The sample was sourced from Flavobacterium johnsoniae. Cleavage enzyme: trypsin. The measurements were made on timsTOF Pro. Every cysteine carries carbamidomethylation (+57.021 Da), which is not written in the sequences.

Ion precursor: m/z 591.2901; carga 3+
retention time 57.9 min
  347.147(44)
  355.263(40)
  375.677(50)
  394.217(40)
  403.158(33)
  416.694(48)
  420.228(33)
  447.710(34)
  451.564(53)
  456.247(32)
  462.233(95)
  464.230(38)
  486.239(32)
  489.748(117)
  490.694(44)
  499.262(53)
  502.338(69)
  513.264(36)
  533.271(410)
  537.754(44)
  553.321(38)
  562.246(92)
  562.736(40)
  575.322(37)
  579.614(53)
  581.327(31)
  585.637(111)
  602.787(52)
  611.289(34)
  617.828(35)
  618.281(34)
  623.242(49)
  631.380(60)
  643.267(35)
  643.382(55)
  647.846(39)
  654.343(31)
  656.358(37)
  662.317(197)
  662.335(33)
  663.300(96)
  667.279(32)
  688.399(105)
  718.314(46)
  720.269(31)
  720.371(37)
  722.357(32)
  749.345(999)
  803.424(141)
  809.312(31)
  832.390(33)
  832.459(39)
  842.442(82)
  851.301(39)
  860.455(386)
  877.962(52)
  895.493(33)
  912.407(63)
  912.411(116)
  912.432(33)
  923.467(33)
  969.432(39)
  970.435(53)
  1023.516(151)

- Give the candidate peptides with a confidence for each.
  * KILFEGDGYSEAWEK	confident, 99%

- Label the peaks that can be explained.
  462.23	y3
533.27	y4
662.32	y5
749.35	y6
912.41	y7
969.43	y8
355.26	b3
502.34	b4
631.38	b5
688.40	b6
803.42	b7
860.46	b8
1023.52	b9
447.71	y7-H2O++
562.25	y10-H2O++
562.74	y10-NH3++
842.44	b8-H2O
611.29	b11-H2O++
832.46	a8